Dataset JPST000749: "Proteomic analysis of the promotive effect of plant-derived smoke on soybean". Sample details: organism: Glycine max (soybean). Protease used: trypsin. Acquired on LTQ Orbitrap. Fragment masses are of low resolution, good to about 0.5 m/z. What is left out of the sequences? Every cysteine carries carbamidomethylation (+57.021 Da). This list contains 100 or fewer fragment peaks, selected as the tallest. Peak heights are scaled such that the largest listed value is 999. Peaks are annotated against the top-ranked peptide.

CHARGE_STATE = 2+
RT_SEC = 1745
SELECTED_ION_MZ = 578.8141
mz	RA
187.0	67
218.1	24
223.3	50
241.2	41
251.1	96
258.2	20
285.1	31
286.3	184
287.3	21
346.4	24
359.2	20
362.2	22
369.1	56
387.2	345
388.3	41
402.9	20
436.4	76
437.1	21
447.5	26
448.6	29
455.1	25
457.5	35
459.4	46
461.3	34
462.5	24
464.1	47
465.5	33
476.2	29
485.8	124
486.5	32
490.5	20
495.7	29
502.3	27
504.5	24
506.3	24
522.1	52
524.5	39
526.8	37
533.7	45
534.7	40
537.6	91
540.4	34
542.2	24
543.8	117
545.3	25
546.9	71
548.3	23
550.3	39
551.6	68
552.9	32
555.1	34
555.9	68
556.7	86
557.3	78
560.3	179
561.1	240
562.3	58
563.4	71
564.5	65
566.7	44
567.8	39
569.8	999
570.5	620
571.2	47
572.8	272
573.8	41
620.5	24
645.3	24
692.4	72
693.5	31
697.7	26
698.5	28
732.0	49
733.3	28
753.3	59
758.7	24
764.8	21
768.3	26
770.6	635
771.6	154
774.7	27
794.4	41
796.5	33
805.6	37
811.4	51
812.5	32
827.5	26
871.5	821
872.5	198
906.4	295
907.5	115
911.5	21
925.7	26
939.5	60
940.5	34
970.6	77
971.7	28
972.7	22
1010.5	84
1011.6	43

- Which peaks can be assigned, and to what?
  y2+ = 218.1 | y4+ = 459.4 | y7+ = 770.6 | y8+ = 871.5 | y9+ = 970.6 | y9++ = 485.8 | b2+ = 187.0 | b3+ = 286.3 | b4+ = 387.2 | b8+ = 811.4 | b9+ = 939.5 | b10+ = 1010.5 | b4-H2O+ = 369.1 | a3+ = 258.2 | a4+ = 359.2 | parent-H2O++ = 569.8 | b4+ isotope = 388.3 | y7+ isotope = 771.6 | b8+ isotope = 812.5 | y8+ isotope = 872.5 | b9+ isotope = 940.5 | y9+ isotope = 971.7 | b10+ isotope = 1011.6

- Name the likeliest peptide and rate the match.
  DAVTPDVLQAK
ID confidence: 99%

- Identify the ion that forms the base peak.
  m/z 569.8 represents parent-H2O++, namely the whole peptide after loss of water.

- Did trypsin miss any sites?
  Count: 0.